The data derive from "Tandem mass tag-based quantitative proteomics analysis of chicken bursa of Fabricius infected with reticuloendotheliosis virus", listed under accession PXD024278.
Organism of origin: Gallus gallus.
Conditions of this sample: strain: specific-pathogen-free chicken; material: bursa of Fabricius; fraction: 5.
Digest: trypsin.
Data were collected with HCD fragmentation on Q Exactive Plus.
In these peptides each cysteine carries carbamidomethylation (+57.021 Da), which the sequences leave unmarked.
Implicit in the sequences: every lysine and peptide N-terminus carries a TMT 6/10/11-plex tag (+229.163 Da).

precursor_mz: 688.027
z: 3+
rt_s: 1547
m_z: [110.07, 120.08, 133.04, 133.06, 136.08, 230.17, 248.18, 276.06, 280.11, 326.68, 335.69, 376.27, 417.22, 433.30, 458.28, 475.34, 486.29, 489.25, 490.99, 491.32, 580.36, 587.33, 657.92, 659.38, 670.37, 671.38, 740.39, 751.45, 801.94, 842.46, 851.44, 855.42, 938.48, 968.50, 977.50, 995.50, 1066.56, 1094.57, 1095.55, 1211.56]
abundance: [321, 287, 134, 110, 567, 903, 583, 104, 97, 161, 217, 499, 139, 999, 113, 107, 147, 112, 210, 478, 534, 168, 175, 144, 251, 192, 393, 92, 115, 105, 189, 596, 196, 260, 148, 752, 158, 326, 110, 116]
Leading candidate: AGQTTYSGVIDCFGK (0.99)
Mods: only the fixed ones
Share of listed intensity explained: 66%
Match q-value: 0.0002
Fragment assignments: 120.08 imm F | 133.04 imm C(cam) | 136.08 imm Y | 230.17 cleaved tag | 276.06 int DC | 376.27 y1 | 433.30 y2 | 486.29 b3 | 580.36 y3 | 587.33 b4 | 670.37 b5-H2O | 740.39 y4 | 851.44 b6 | 855.42 y5 | 938.48 b7 | 968.50 y6 | 995.50 b8 | 1066.56 a9 | 1094.57 b9